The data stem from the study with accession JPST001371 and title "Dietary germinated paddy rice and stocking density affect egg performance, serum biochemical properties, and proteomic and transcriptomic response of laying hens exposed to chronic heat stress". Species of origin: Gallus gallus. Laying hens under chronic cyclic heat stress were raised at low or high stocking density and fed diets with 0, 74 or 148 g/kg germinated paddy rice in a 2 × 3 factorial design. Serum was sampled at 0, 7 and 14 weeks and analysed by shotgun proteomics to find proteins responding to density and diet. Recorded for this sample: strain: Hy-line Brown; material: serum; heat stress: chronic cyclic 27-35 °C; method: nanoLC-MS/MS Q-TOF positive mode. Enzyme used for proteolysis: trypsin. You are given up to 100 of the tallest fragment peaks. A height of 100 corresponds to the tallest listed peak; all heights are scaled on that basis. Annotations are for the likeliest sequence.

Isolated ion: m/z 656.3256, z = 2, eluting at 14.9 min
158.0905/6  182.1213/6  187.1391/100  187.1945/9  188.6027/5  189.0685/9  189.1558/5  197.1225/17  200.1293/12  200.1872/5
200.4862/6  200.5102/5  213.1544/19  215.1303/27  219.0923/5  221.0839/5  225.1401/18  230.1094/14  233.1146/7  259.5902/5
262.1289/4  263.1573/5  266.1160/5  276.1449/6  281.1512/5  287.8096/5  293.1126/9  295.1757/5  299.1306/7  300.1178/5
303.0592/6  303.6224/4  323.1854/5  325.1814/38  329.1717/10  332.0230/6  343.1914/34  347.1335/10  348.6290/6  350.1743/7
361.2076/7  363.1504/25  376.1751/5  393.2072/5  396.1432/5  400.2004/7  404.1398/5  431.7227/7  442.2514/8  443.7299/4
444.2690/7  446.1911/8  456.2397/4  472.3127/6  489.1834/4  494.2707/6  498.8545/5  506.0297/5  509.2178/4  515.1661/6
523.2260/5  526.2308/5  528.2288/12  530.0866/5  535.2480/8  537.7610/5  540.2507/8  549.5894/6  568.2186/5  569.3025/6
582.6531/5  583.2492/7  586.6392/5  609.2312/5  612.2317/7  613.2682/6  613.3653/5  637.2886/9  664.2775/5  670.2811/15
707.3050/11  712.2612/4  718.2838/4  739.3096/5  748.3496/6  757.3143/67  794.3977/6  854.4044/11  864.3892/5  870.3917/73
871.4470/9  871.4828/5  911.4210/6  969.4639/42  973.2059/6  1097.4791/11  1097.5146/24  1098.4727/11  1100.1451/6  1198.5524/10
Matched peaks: y1-NH3 at 158.0905, b3 at 230.1094, b6-H2O 2+ at 281.1512, b4-H2O at 325.1814, b4 at 343.1914, b5 at 442.2514, y7 at 870.3917, y8 at 969.4639
Peptide matches:
1. AASLVHADDEKR 90%
PTMs: none
Formula: C54H90N18O20
Matched intensity: 21%
Cleavages seen: 3 of 11
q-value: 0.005
From protein: Vestigial like family member 4 (VGLL4, R4GG38)
Protein positions: 11-22
Measured neutral mass: 1310.637 Da
Order taken from the database: A1-S3, H6-R12